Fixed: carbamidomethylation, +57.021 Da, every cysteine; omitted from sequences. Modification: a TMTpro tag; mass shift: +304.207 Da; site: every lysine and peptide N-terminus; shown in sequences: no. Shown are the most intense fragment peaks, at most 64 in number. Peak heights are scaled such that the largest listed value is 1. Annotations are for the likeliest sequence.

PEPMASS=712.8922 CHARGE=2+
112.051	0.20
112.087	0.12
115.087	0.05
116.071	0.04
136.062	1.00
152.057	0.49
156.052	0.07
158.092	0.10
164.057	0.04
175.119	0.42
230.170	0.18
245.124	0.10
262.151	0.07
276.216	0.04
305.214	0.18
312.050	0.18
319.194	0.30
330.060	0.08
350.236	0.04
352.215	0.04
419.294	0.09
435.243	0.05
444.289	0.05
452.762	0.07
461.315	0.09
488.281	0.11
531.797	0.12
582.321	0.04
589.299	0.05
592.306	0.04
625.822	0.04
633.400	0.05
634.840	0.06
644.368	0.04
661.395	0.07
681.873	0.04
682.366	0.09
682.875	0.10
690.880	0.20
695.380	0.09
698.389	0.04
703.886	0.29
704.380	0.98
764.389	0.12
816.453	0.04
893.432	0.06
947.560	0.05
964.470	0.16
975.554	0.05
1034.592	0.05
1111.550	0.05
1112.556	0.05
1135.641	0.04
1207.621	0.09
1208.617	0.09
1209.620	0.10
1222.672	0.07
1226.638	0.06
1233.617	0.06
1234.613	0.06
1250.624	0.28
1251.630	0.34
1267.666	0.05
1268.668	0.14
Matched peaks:
112.087 immonium R-NH3
158.092 y1-NH3
175.119 y1
245.124 y2-NH3
262.151 y2
305.214 tag ion
452.762 b6(2+)
461.315 b1
488.281 b7(2+)
531.797 b8(2+)
582.321 b9(2+)
592.306 y6
633.400 a3
644.368 b3-NH3
661.395 b3
703.886 parent-H2O(2+)
704.380 parent-NH3(2+)
764.389 y8
816.453 b5-NH3
893.432 y9
947.560 a7
964.470 y10
975.554 b7
Likeliest peptide: RAEATAASTSR
Certainty: 0.99
Competing matches: -
Mods: only the fixed ones; Elemental formula: C51[13C]7H102N18[15N]2O21; Calculated monoisotopic mass: 1423.7704 Da; Precursor mass error: -0.4 ppm; Explained intensity: 39%; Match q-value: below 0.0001; Protein's organism: Homo sapiens; Neutral mass: 1423.770 Da; Residues whose order the peaks leave open: A4-T5

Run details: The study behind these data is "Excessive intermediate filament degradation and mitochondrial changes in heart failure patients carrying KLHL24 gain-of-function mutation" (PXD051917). The sample was taken from Homo sapiens. The peptides result from digestion with trypsin. How were the spectra acquired? On Orbitrap Exploris 480, using HCD.